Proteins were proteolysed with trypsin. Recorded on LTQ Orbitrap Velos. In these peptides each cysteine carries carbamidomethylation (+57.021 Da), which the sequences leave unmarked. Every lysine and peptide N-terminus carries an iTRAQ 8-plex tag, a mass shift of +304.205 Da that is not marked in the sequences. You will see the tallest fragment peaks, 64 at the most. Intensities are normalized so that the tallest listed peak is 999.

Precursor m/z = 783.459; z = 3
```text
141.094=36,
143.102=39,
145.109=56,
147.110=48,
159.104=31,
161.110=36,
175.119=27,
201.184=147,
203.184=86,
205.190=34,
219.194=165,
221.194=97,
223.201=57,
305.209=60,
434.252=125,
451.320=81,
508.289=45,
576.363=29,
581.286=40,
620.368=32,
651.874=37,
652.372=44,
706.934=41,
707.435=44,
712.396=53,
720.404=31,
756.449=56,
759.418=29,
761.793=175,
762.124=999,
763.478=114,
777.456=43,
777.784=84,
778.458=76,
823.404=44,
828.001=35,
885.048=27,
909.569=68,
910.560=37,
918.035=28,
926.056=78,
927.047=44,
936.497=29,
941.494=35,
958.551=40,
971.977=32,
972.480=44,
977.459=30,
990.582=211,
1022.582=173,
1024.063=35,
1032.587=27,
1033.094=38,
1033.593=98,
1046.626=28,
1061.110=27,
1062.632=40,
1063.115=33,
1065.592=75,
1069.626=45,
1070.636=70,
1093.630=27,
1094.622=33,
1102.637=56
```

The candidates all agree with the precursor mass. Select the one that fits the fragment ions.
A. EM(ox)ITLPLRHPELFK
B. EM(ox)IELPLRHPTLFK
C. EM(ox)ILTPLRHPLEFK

The answer is B, EM(ox)IELPLRHPTLFK.

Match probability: 0.99
Interpreted peaks:
y1+: 451.320
y5+: 909.569
y6+: 1046.626
y9++: 706.934
y10++: 763.478
y11++: 828.001
b1+: 434.252
b2+: 581.286
b4+: 823.404
b5+: 936.497
b8++: 651.874
b9++: 720.404
b4-CH4SO+: 759.418
p-CH4SO+++: 762.124
p-H2O+++: 777.456
p-NH3+++: 777.784
cleaved tag: 305.209
b8++ isotope: 652.372
y9++ isotope: 707.435